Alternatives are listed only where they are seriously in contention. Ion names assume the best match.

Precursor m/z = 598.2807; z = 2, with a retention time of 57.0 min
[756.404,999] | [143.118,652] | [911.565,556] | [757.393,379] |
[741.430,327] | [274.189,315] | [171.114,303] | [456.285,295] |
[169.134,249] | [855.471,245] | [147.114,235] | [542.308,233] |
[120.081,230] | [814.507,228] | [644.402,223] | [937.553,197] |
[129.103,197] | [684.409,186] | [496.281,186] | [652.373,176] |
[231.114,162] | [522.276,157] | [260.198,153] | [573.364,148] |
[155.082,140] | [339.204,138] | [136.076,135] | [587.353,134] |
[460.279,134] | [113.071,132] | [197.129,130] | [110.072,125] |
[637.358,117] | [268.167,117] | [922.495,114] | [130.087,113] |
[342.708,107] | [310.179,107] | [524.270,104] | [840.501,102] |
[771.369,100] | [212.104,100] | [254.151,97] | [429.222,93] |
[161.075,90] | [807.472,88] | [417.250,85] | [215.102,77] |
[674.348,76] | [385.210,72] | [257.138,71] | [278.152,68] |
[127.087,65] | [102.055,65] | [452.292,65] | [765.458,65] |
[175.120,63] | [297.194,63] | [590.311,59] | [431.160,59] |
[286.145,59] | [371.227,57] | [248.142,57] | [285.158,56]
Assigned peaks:
147.114 → y(1)+ +K
278.152 → y(2)+ +M
522.276 → y(4)+ +PF
129.103 → y(1)-H2O+
130.087 → y(1)-NH3+
161.075 → a(2)+
102.055 → immonium E
120.081 → immonium F
First choice: GMENELPFMK - probable, 90%
Mods: none
Formula: C52H82N12O16S2
Error: +4.6 ppm
Bond coverage: 3 of 9
Species: Saccharomyces cerevisiae
Neutral mass: 1194.547 Da
Residues the ladder does not order: G1-L6, P7-F8

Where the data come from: This one is from Saccharomyces cerevisiae. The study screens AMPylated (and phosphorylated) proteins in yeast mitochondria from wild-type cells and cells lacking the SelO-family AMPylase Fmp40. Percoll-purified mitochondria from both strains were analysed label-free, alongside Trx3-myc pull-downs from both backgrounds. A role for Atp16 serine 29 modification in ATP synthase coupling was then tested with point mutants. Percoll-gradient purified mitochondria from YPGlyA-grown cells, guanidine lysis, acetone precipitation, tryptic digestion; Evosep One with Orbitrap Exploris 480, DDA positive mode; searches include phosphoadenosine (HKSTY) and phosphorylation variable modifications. Digestion of the proteins employed trypsin. The technique used to fragment the peptides was HCD.